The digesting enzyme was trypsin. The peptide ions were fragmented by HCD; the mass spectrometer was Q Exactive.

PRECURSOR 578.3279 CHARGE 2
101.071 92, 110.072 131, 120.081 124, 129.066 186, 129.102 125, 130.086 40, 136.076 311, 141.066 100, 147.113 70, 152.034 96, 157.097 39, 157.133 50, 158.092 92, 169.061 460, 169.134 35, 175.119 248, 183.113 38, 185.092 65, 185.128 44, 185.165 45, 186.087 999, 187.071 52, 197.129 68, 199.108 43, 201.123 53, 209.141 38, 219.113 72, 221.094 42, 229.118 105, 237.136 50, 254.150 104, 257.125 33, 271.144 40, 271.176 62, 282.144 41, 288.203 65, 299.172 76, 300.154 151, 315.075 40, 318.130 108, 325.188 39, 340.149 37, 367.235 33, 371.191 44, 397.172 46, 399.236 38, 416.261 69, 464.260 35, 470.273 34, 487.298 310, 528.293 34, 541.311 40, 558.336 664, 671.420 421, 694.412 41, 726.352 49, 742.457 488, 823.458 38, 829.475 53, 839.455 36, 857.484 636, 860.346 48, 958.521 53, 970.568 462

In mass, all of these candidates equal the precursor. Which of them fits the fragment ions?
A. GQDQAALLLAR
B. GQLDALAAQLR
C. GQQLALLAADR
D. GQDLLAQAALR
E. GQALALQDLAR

B, sequence GQLDALAAQLR. How many b and y ions match? 3 for A, 11 for B, 3 for C, 6 for D and 4 for E.

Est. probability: 0.99
Identified fragments:
175.12  y1 +R
288.20  y2 +L
416.26  y3 +Q
487.30  y4 +A
558.34  y5 +A
671.42  y6 +L
742.46  y7 +A
857.48  y8 +D
970.57  y9 +L
186.09  b2 +GQ
299.17  b3 +L
399.24  y3-17
470.27  y4-17
541.31  y5-17
169.06  b2-17
282.14  b3-17
397.17  b4-17
158.09  a2
271.18  a3
157.13  int. AL-28
185.13  int. AL
187.07  int. DA
201.12  int. LD-28
229.12  int. LD
300.15  int. LDA
371.19  int. DALA
101.07  immonium Q